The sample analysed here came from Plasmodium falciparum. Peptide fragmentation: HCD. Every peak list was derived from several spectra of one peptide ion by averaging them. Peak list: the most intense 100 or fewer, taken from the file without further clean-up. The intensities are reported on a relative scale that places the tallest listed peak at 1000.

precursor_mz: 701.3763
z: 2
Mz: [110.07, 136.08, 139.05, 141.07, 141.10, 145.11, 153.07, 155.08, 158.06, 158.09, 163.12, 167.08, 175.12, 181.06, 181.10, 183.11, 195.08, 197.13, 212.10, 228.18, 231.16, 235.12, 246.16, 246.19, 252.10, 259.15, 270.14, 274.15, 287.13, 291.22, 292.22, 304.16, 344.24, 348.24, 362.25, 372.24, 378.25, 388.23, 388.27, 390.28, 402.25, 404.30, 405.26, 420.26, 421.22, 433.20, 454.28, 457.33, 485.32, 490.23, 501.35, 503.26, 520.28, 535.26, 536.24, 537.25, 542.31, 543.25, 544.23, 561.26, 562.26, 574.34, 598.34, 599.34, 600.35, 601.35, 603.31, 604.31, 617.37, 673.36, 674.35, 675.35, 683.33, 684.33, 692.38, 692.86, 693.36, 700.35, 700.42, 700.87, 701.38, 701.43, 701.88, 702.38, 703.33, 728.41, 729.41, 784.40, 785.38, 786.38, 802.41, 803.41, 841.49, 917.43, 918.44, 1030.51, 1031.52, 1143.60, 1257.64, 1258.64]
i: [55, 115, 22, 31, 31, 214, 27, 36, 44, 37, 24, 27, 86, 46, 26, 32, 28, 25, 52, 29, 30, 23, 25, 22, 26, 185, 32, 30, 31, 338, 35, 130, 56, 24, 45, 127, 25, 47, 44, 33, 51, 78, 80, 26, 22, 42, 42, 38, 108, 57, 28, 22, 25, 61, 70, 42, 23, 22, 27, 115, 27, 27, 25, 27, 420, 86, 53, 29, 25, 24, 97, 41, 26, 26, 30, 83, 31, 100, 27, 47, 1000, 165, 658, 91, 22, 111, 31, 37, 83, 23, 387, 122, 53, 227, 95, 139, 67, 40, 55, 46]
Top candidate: [iTRAQ4plex]-NILDQIQEER
Estimated confidence: 0.99
Modifications: an iTRAQ 4-plex tag on the N-terminus; Order taken from the database: none
Matched peaks:
ion	m/z
p++	701.38
p++ M+1	701.88
b4	600.35
y6	802.41
y7	917.43
intact tag	145.11
b1	259.15
y8	1030.51
y2	304.16
b2	372.24
y6 M+1	803.41
y4	561.26
b5	728.41
b3	485.32
y5	674.35
y7 M+1	918.44
p++ M+2	702.38
y1	175.12
b4 M+1	601.35
p-NH3++	692.86
y6-NH3	785.38
y8 M+1	1031.52
a2	344.24
b6	841.49
y3	433.20
y5 M+1	675.35
y9	1143.60
a3	457.33
y6-H2O	784.40
y1-NH3	158.09
y2-NH3	287.13
b5 M+1	729.41
p-NH3++ M+1	693.36
p-H2O++	692.38
a1	231.16
a5	700.42
y4 M+1	562.26
y4-NH3	544.23
y6-NH3 M+1	786.38
y4-H2O	543.25